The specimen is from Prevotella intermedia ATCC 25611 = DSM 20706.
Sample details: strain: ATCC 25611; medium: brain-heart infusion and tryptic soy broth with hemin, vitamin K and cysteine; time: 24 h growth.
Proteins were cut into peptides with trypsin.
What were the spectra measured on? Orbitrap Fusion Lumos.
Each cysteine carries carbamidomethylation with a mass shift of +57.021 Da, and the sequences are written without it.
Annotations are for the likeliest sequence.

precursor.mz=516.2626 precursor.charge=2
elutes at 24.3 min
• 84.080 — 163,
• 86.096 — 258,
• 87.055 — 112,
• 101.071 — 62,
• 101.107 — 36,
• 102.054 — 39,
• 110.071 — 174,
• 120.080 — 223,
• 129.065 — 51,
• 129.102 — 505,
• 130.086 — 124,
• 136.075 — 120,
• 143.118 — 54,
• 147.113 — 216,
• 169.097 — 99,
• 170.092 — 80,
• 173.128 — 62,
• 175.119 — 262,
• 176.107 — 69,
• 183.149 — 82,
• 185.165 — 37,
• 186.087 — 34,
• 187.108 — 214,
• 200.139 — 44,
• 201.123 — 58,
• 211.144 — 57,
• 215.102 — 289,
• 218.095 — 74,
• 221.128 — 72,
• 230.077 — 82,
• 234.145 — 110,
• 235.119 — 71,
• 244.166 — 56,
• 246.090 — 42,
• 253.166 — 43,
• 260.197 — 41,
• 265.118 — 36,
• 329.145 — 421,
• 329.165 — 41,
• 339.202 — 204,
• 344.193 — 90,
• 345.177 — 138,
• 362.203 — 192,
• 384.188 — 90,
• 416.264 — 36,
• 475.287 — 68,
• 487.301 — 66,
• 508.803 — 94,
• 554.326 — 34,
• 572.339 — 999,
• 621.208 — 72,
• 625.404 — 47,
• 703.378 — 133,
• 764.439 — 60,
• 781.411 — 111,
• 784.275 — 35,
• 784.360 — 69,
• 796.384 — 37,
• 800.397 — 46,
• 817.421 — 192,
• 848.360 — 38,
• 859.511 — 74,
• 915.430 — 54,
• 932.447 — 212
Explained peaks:
* 147.113 = y1 +K
* 234.145 = y2 +S
* 362.203 = y3 +Q
* 475.287 = y4 +I
* 572.339 = y5 +P
* 703.378 = y6 +M
* 817.421 = y7 +N
* 932.447 = y8 +D
* 215.102 = b2 +VD
* 329.145 = b3 +N
* 129.102 = y1-H2O
* 130.086 = y1-NH3
* 344.193 = y3-H2O
* 345.177 = y3-NH3
* 554.326 = y5-H2O
* 800.397 = y7-NH3
* 915.430 = y8-NH3
* 187.108 = a2
* 183.149 = int(PI-CO)
* 211.144 = int(PI)
* 218.095 = int(NM-CO)
* 230.077 = int(DN)
* 246.090 = int(NM)
* 339.202 = int(PIQ)
* 84.080 = imm(K-NH3)
* 86.096 = imm(L/I)
* 87.055 = imm(N)
* 101.071 = imm(Q)
* 101.107 = imm(K)
Putative IDs:
  VDNMPIQSK (99%)
Mods: none; Theoretical neutral mass: 1030.5117 Da; Error: -1.0 ppm; Explained intensity: 67%; Residues whose order the peaks leave open: none